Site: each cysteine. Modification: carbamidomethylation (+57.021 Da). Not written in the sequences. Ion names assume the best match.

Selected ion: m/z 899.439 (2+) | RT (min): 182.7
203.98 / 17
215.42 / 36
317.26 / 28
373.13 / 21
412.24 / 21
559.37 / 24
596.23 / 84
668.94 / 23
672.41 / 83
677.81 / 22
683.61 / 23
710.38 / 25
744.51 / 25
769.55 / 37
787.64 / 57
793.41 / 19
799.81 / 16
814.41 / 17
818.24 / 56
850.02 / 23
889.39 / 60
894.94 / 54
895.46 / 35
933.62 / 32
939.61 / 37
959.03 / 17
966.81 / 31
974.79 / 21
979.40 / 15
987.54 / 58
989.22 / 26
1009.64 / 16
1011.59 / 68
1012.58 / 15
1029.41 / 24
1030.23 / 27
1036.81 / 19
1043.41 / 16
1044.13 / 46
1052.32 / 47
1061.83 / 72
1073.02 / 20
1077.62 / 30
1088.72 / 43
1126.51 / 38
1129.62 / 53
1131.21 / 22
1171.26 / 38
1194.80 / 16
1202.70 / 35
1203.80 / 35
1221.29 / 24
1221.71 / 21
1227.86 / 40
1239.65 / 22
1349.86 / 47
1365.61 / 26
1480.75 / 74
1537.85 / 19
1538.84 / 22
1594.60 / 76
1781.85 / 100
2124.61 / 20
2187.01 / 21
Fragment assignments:
203.98,y2
317.26,y3
559.37,y5
672.41,y6
787.64,y7
1088.72,y9
1202.70,y10
1349.86,y11
1480.75,y12
1537.85,y13
769.55,y13^2
818.24,y14^2
596.23,b5
710.38,b6
1011.59,b8
1126.51,b9
1239.65,b10
1594.60,b13
1221.71,b10-H2O
1012.58,b8 iso1
1538.84,y13 iso1
Likeliest peptide: YPGMFNWDDILELGK
Confidence: very strong, 99%
Runners-up: none
PTMs: none; Formula: C84H120N18O24S; Calculated mass: 1796.8444 Da; Explained intensity: 40%; Bonds covered: 11 of 14; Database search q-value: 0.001; Source protein: AMP binding domains-containing protein (dnm_037090, A0A975GNE0); Location: 165-179; Organism: Desulfonema magnum; Order not shown by the fragments: W7-D8, L11-E12, G14-K15

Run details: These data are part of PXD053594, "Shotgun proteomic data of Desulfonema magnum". Sample from Desulfonema magnum str. Montpellier. Recorded for this sample: material: cells; medium: propionate; extract: whole-cell lysate, in-solution tryptic digest (shotgun). Proteins were digested with trypsin. The peptides were measured on Bruker Daltonics amaZon series. Fragment masses are of low resolution, good to about 0.5 m/z.